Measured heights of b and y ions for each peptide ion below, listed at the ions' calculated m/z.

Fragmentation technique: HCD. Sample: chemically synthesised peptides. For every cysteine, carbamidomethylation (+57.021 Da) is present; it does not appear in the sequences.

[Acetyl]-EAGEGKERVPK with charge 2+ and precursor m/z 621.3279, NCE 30
147.113 6 [y1]
243.098 25 [b2]
244.166 64 [y2]
300.119 25 [b3]
343.234 5 [y3]
378.740 2 [y6^2+]
407.251 25 [y7^2+]
429.162 4 [b4]
450.215 15 [b8^2+]
471.772 13 [y8^2+]
499.335 15 [y4]
499.749 8 [b9^2+]
500.283 30 [y9^2+]
535.801 100 [y10^2+]
548.275 5 [b10^2+]
628.378 23 [y5]
743.321 5 [b7]
756.473 7 [y6]
813.494 40 [y7]
899.422 11 [b8]
942.537 10 [y8]
998.490 26 [b9]
1070.595 10 [y10]

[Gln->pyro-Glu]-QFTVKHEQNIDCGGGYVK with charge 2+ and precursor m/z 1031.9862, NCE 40
147.113 100 [y1]
246.181 67 [y2]
259.108 22 [b2]
360.155 80 [b3]
409.245 29 [y3]
459.224 16 [b4]
466.266 25 [y4]
523.287 22 [y5]
548.265 19 [b9^2+]
580.309 34 [y6]
604.807 10 [b10^2+]
662.320 22 [b11^2+]
740.340 56 [y7]
853.420 28 [b7]
855.367 38 [y8]
968.451 11 [y9]
981.479 21 [b8]
1082.494 15 [y10]
1095.522 23 [b9]
1208.606 17 [b10]
1323.633 14 [b11]

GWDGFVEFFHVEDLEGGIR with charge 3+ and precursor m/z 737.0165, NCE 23
175.119 2 [y1]
244.108 52 [b2]
359.135 17 [b3]
402.246 2 [y4]
416.156 7 [b4]
531.289 2 [y5]
562.788 5 [y10^2+]
563.225 10 [b5]
636.323 5 [y11^2+]
644.373 2 [y6]
662.293 5 [b6]
709.857 12 [y12^2+]
759.400 3 [y7]
774.378 33 [y13^2+]
791.336 2 [b7]
823.912 53 [y14^2+]
888.442 3 [y8]
897.446 20 [y15^2+]
925.957 52 [y16^2+]
983.471 100 [y17^2+]
987.511 2 [y9]

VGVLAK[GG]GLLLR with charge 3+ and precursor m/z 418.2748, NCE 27
157.097 21 [b2]
175.119 14 [y1]
201.147 1 [y3^2+]
256.166 20 [b3]
257.689 1 [y4^2+]
288.203 22 [y2]
369.250 5 [b4]
401.287 49 [y3]
407.269 28 [y6^2+]
440.287 5 [b5]
442.787 38 [y7^2+]
499.329 46 [y8^2+]
514.371 16 [y4]
548.864 16 [y9^2+]
571.393 100 [y5]
577.374 14 [y10^2+]
682.425 1 [b6]
739.446 2 [b7]
813.531 16 [y6]
852.530 1 [b8]
884.568 20 [y7]
997.652 6 [y8]

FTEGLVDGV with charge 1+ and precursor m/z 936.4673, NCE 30
249.123 63 [b2]
290.135 25 [y3]
378.166 19 [b3]
389.203 21 [y4]
435.187 100 [b4]
548.271 71 [b5]
647.340 24 [b6]
762.367 21 [b7]

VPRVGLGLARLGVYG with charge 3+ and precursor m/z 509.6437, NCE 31
239.103 21 [y2]
510.327 4 [b10^2+]
566.869 1 [b11^2+]
595.380 24 [b12^2+]
622.404 3 [b6]
644.914 100 [b13^2+]
664.378 2 [y6]
665.901 1 [y13^2+]
679.425 6 [b7]
714.428 20 [y14^2+]
726.446 11 [b14^2+]
735.415 8 [y7]
848.499 1 [y8]
905.520 3 [y9]

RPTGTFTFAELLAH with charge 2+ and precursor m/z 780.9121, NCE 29
156.077 100 [y1]
227.114 53 [y2]
254.161 1 [b2]
340.198 13 [y3]
453.282 6 [y4]
454.735 4 [b8^2+]
490.253 11 [b9^2+]
554.775 31 [b10^2+]
582.325 1 [y5]
611.317 16 [b11^2+]
653.362 1 [y6]
660.346 1 [b6]
667.859 5 [b12^2+]
703.377 3 [b13^2+]
761.394 3 [b7]
908.462 4 [b8]
979.500 5 [b9]
1108.542 29 [b10]
1221.626 17 [b11]
1334.710 23 [b12]
1404.716 2 [y13]
1405.747 45 [b13]

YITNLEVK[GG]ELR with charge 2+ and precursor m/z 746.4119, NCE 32
175.119 12 [y1]
277.155 29 [b2]
288.203 14 [y2]
378.202 7 [b3]
417.246 13 [y3]
492.245 4 [b4]
500.793 3 [y7^2+]
605.329 5 [b5]
608.338 6 [y9^2+]
659.383 29 [y4]
734.372 2 [b6]
758.452 41 [y5]
887.495 75 [y6]
1000.579 40 [y7]
1114.621 40 [y8]
1215.669 100 [y9]
1328.753 2 [y10]

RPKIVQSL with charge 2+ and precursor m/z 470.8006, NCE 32
132.102 50 [y1]
219.134 90 [y2]
248.174 3 [b4^2+]
254.161 33 [b2]
297.708 13 [b5^2+]
347.193 13 [y3]
361.737 17 [b6^2+]
382.256 26 [b3]
405.253 32 [b7^2+]
446.261 2 [y4]
495.340 50 [b4]
594.409 84 [b5]
687.440 2 [y6]
722.467 100 [b6]
784.493 4 [y7]
809.499 15 [b7]

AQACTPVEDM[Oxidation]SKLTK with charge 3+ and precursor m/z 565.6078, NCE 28
147.113 6 [y1]
200.103 62 [b2]
248.160 6 [y2]
271.140 13 [b3]
361.245 3 [y3]
419.721 2 [y7^2+]
431.171 1 [b4]
484.242 3 [y8^2+]
532.218 3 [b5]
533.776 3 [y9^2+]
576.372 2 [y5]
582.302 70 [y10^2+]
632.826 37 [y11^2+]
712.842 26 [y12^2+]
723.407 4 [y6]
748.360 100 [y13^2+]
812.389 2 [y14^2+]
838.434 6 [y7]
967.477 10 [y8]
1066.545 2 [y9]
1163.598 24 [y10]
1264.645 5 [y11]